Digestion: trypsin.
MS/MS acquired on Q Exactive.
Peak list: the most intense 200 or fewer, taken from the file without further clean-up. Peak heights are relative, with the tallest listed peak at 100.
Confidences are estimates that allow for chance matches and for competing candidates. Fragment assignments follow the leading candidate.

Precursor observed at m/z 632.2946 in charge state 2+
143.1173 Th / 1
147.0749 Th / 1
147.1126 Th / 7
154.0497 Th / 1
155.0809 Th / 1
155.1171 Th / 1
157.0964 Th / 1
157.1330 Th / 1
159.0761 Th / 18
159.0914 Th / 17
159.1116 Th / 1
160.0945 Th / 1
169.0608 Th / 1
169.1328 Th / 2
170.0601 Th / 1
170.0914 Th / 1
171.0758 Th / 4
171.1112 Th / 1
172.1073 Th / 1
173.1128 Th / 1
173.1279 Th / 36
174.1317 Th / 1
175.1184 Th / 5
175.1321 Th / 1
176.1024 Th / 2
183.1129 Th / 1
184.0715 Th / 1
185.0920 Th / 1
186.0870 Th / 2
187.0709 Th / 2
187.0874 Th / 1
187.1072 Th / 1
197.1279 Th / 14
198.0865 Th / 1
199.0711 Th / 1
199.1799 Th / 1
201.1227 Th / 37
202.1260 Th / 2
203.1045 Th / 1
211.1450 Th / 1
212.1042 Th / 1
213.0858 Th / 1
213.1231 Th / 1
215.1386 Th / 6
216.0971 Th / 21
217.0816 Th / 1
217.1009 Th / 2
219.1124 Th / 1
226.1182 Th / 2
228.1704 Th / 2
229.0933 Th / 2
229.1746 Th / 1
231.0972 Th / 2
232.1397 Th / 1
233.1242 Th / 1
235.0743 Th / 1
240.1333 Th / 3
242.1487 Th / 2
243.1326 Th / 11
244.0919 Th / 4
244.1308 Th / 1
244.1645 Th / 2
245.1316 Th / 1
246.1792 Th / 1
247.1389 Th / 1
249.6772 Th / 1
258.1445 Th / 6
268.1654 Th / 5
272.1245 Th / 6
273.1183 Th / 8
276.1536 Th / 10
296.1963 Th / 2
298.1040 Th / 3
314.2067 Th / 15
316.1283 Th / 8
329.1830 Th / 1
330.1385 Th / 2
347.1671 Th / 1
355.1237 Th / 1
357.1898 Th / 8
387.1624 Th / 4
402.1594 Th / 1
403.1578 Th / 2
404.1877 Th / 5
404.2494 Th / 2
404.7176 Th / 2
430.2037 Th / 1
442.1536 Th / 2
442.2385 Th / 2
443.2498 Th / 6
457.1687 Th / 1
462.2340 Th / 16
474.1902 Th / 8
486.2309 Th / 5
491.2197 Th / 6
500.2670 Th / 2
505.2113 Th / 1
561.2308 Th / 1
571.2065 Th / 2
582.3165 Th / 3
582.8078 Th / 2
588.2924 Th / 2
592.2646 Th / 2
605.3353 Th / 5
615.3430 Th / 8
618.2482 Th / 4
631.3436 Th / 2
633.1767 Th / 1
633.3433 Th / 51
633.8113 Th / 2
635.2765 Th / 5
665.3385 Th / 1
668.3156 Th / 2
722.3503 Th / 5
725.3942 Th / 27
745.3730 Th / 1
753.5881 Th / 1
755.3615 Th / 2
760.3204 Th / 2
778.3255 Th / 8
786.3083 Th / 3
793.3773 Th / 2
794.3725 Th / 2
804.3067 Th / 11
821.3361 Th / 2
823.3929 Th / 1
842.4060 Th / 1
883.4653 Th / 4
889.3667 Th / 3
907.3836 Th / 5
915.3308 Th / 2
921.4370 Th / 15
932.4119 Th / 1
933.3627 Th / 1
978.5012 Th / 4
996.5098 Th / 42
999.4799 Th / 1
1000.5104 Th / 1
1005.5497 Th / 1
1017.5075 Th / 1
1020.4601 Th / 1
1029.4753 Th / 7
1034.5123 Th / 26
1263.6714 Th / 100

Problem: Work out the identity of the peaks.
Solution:
- 159.0761: y1-NH3
- 173.1279: a2
- 174.1317: a2 isotope
- 176.1024: y1
- 183.1129: b2-H2O
- 201.1227: b2
- 202.1260: b2 isotope
- 216.0971: y2-NH3
- 217.1009: y2-NH3 isotope
- 229.0933: internal GGGG
- 233.1242: y2
- 244.0919: internal GEG
- 273.1183: y3-NH3
- 296.1963: b3-H2O
- 314.2067: b3
- 330.1385: y4-NH3
- 347.1671: y4
- 387.1624: y5-NH3
- 404.1877: y5
- 443.2498: b4
- 474.1902: y6-NH3
- 491.2197: y6
- 500.2670: b5
- 561.2308: y7-NH3
- 618.2482: y8-NH3
- 635.2765: y8
- 755.3615: b8-H2O
- 804.3067: y10-NH3
- 821.3361: y10

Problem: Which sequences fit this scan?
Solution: SLLEGEGSSGGGGR[+0.9840] (fairly high, 90%)

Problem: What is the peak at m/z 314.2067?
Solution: The ion b3 gives the peak at m/z 314.2067; it corresponds to the first 3 residues (SLL), charge 1+.

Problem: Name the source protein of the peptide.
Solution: Keratin, type I cytoskeletal 10 (KRT10, P13645), residues 451 to 464.